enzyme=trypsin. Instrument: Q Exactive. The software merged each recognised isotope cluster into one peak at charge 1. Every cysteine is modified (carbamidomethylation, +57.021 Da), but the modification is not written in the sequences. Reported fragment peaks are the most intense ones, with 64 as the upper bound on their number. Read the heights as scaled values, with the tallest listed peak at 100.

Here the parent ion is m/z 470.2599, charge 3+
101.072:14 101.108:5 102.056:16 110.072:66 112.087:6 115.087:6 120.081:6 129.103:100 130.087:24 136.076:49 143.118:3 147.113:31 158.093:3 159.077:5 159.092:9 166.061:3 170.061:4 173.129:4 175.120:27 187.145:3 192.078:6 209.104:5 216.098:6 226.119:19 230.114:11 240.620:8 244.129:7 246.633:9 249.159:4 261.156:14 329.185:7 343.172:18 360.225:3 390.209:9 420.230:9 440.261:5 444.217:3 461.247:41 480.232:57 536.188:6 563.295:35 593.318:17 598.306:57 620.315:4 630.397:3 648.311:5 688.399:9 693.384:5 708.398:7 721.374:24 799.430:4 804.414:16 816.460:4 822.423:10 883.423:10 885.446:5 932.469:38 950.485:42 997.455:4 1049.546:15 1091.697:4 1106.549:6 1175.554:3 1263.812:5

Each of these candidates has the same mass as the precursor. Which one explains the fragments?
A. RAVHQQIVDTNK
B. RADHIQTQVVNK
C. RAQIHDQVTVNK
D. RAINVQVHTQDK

B, which is RADHIQTQVVNK. How many b and y ions match? 2 for A, 13 for B, 6 for C and 1 for D.

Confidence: confident, 99%
Fragment ions: 129.103 y_1-H2O; 110.072 imm. H; 480.232 b_4; 950.485 b_8; 932.469 b_8-H2O; 147.113 y_1; 130.087 y_1-NH3; 721.374 b_6; 343.172 b_3; 593.318 b_5; 804.414 b_7-H2O; 1049.546 b_9; 101.072 imm. Q; 261.156 y_2; 230.114 internal QT; 822.423 b_7; 688.399 y_6; 240.620 b_4^2+; 329.185 internal TQV; 244.129 y_2-NH3; 112.087 imm. R-NH3; 693.384 a_6; 101.108 imm. K; 799.430 y_7-NH3; 816.460 y_7; 360.225 y_3